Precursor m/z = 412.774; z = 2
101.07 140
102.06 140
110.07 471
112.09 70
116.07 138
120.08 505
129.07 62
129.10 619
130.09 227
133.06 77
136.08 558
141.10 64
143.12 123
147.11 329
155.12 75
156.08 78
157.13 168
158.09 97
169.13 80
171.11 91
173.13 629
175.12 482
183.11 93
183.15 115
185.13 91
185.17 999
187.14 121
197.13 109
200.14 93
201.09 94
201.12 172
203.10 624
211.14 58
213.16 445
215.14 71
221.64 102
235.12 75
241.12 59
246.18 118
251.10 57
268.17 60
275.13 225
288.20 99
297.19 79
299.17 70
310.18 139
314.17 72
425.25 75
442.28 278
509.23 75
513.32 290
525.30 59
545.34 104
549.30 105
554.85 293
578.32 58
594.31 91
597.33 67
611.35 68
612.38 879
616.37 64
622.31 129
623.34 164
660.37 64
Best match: VIVAPVAR 90%
Mods: none
Molecular formula: C38H69N11O9
Monoisotopic mass: 823.5280 Da
Bonds covered: 4 of 7
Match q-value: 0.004
Measured neutral mass: 823.533 Da
Residues whose order the peaks leave open: V1-I2, P5-A7
Fragment ions:
101.07 140 unknown
102.06 140 unknown
110.07 471 unknown
112.09 70 imm R-NH3
116.07 138 unknown
120.08 505 unknown
129.07 62 unknown
129.10 619 unknown
130.09 227 unknown
133.06 77 unknown
136.08 558 unknown
141.10 64 unknown
143.12 123 unknown
147.11 329 unknown
155.12 75 unknown
156.08 78 unknown
157.13 168 unknown
158.09 97 y_1-NH3
169.13 80 unknown
171.11 91 unknown
173.13 629 unknown
175.12 482 y_1
183.11 93 unknown
183.15 115 unknown
185.13 91 unknown
185.17 999 a_2
187.14 121 unknown
197.13 109 unknown
200.14 93 unknown
201.09 94 unknown
201.12 172 unknown
203.10 624 unknown
211.14 58 unknown
213.16 445 b_2
215.14 71 unknown
221.64 102 y_4++
235.12 75 unknown
241.12 59 unknown
246.18 118 unknown
251.10 57 unknown
268.17 60 internal VAP
275.13 225 unknown
288.20 99 unknown
297.19 79 unknown
299.17 70 unknown
310.18 139 unknown
314.17 72 unknown
425.25 75 y_4-NH3
442.28 278 y_4
509.23 75 unknown
513.32 290 y_5
525.30 59 unknown
545.34 104 unknown
549.30 105 unknown
554.85 293 unknown
578.32 58 unknown
594.31 91 unknown
597.33 67 unknown
611.35 68 unknown
612.38 879 y_6
616.37 64 unknown
622.31 129 unknown
623.34 164 unknown
660.37 64 unknown

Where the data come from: The proteins were cleaved with trypsin. Note that the data were acquired on Q Exactive with HCD fragmentation.